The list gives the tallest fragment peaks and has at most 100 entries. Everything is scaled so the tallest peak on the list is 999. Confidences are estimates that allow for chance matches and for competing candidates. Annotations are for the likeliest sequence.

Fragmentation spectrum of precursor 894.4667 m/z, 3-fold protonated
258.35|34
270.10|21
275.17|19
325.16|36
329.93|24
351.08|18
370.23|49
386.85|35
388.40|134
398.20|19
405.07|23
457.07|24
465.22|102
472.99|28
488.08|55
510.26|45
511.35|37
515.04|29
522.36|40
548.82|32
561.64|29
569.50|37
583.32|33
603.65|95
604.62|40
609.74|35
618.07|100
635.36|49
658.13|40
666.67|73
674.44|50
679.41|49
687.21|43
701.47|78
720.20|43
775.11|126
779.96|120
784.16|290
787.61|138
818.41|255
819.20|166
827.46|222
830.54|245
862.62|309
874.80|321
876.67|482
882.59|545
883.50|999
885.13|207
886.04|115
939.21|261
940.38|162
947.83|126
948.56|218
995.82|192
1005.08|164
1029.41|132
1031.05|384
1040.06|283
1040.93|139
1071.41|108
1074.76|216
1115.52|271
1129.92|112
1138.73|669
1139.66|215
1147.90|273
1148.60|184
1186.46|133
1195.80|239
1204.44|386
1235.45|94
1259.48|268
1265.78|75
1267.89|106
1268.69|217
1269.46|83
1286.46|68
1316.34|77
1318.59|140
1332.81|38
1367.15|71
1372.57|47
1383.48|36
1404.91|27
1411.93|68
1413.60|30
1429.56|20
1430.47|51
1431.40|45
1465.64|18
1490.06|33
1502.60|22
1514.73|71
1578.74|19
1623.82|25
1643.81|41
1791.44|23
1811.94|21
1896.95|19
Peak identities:
275.17,y2
388.40,y3
674.44,y6
787.61,y7
515.04,y9^2+
1115.52,y10
862.62,y16^2+
329.93,b3
1429.56,b13
784.16,b14^2+
827.46,b15^2+
883.50,b16^2+
947.83,b17^2+
1040.06,b19^2+
1147.90,b21^2+
1204.44,b22^2+
370.23,y3-H2O
775.11,b14-H2O^2+
818.41,b15-H2O^2+
874.80,b16-H2O^2+
1031.05,b19-H2O^2+
1074.76,b20-H2O^2+
1138.73,b21-H2O^2+
1259.48,b23-H2O^2+ or b23-NH3^2+
1267.89,y23-H2O^2+ or b23^2+
Likeliest peptide: EAETLREQLSSANHSLQLASQIQK (prob. 99%)
PTMs: none | Chemical formula: C112H189N35O41 | Error: +0.1 ppm | Explained intensity: 46% | Backbone bonds with an ion: 11 of 23 | Protein match: Homeobox protein cut-like 1 (CUX1, P39880) | Position in protein: 249-272 | Taxon: Homo sapiens | Residues the ladder does not order: E1-E3, T4-Q8, L9-N13, S20-Q21, Q23-K24

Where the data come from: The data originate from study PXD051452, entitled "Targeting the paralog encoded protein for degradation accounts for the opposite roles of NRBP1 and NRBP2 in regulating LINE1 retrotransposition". The specimen is from Homo sapiens. Enzyme: trypsin. MS2 resolution: low (0.5 m/z tolerance).